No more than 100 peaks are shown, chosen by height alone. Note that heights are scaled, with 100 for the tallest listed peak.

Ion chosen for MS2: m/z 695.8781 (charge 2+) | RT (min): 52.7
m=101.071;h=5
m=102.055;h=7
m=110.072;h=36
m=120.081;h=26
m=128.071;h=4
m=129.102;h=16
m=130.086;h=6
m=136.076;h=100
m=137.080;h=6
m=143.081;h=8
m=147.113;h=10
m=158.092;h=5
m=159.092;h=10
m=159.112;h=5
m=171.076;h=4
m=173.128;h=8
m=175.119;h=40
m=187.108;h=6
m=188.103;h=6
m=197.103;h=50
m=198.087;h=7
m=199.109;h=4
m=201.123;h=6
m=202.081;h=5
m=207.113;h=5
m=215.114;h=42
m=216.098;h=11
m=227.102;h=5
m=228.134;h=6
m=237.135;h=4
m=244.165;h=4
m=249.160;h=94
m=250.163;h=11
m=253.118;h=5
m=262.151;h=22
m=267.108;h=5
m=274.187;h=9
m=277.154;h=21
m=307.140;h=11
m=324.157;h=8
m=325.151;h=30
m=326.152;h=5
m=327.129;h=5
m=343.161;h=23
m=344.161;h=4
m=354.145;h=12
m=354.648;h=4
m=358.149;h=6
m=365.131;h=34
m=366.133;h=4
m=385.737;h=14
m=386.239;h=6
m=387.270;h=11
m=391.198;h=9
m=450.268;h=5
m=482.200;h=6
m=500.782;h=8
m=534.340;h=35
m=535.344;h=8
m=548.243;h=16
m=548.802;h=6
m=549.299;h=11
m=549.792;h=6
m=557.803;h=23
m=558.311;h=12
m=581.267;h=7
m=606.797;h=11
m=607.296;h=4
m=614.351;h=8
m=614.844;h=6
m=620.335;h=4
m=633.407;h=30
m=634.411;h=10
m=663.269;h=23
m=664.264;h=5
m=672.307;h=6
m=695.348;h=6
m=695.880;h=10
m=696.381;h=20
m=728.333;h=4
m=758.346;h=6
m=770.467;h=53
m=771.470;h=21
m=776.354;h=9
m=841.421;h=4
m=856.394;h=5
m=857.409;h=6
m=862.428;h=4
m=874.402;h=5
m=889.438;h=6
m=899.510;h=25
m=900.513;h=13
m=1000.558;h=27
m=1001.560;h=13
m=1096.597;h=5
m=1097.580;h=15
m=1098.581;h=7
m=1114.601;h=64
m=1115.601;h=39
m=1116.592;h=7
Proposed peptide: YINTEHVFLVR 99%
Modifications: none
Chemical formula: C65H99N17O17
Bonds covered: 10 of 10
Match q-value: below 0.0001
Protein: Nuclear RNA export factor 2 (nxf2, Q9VV73)
Location: 364-374
Taxon: Drosophila melanogaster
Interpreted peaks: y1 = 175.119; y2 = 274.187; y3 = 387.270; y4 = 534.340; y5 = 633.407; y6 = 770.467; y6^2 = 385.737; y7 = 899.510; y8 = 1000.558; y8^2 = 500.782; y9 = 1114.601; y9^2 = 557.803; y10^2 = 614.351; b2 = 277.154; b3 = 391.198; b6 = 758.346; b7 = 857.409; y1-NH3 = 158.092; y9-H2O = 1096.597; y9-NH3 = 1097.580; y9-H2O^2 = 548.802; a2 = 249.160; precursor^2 = 695.880; NT-CO internal = 188.103; NT-H2O internal = 198.087; NT internal = 216.098; IN internal = 228.134; HV internal = 237.135; EH internal = 267.108; NTEH internal = 482.200; Imm-E = 102.055; Imm-H = 110.072; Imm-F = 120.081; Imm-Y = 136.076; Imm-Y+i = 137.080; a2+i = 250.163; y6^2+i = 386.239; y4+i = 535.344; y5+i = 634.411; y6+i = 771.470; y7+i = 900.513; y8+i = 1001.560; y9-NH3+i = 1098.581; y9+i = 1115.601

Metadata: Origin (species): Drosophila melanogaster. Proteins were cut into peptides with trypsin. Setup: Q Exactive, HCD.